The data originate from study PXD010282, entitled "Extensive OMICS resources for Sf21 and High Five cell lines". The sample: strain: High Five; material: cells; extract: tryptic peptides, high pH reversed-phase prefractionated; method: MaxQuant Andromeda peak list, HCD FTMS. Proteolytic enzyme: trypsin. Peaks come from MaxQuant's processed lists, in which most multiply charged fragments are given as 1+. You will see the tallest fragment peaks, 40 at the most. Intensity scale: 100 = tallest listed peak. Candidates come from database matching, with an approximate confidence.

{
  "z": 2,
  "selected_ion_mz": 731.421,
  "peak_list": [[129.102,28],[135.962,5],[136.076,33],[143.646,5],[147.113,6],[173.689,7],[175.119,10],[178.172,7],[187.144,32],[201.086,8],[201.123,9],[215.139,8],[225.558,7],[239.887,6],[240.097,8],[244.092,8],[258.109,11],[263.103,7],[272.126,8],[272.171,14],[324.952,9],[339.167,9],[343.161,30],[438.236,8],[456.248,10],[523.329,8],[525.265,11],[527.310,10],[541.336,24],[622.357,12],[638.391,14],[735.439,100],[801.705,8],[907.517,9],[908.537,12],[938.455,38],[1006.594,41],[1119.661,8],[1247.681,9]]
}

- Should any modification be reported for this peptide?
  No modifications to list.

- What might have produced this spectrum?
  EAAAIVTAPPPPSLK (prob. 0.99)

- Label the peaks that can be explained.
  {"147.113": "y1+", "541.336": "y5+", "638.391": "y6+", "735.439": "y7+", "907.517": "y9+", "1006.594": "y10+", "1119.661": "y11+", "201.086": "b2+", "272.126": "b3+", "343.161": "b4+", "456.248": "b5+", "129.102": "y1-H2O+", "523.329": "y5-H2O+", "438.236": "b5-H2O+", "201.123": "int. VT"}

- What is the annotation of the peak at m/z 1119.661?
  That's y11+ at m/z 1119.661, in other words the last 11 residues (IVTAPPPPSLK), charge 1+.

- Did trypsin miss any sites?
  No, none.

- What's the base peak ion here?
  The annotation at m/z 735.439 is y7+, which stands for the last 7 residues (PPPPSLK), charge 1+.

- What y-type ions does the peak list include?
  y1, y5, y6, y7, y9, y10 and y11.